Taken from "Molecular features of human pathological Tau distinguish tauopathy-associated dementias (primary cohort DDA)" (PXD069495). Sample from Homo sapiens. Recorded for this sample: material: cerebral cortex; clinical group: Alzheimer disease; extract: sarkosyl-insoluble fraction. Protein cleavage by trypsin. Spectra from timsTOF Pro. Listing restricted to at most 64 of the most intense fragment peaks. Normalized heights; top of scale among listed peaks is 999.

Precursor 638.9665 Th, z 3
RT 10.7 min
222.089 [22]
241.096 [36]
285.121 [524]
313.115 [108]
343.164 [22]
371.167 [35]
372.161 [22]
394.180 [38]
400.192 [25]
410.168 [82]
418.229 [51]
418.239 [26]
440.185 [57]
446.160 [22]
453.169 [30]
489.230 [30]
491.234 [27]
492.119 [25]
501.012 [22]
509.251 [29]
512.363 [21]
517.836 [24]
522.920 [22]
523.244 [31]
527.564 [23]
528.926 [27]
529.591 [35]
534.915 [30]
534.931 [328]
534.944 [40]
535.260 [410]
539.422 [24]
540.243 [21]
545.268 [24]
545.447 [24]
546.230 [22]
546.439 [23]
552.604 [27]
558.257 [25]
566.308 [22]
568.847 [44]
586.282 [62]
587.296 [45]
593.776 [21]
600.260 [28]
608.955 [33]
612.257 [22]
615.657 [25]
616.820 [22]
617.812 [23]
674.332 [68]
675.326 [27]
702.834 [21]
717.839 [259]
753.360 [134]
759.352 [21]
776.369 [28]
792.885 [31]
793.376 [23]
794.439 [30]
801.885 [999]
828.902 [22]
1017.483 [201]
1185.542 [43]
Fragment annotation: 418.229 (y4), 776.369 (y8), 1017.483 (y11 +PGS), 509.251 (y11(2+)), 616.820 (y13(2+) +SK), 674.332 (y14(2+) +D), 717.839 (y15(2+) +S), 753.360 (y16(2+) +A), 801.885 (y17(2+) +P), 313.115 (b4), 410.168 (b5 +P), 759.352 (y8-17), 792.885 (y17-18(2+)), 793.376 (y17-17(2+)), 828.902 (y18-17(2+)), 285.121 (a4), 343.164 (internal APSS), 586.282 (internal PASDSK)
Suggested sequence: S[Dehydrated]DGAPASDSKPGSSEAAPSSK, 20%; or SD[Dehydrated]GAPASDSKPGSSEAAPSSK, 20%
Positional isomers that this scan does not fully resolve.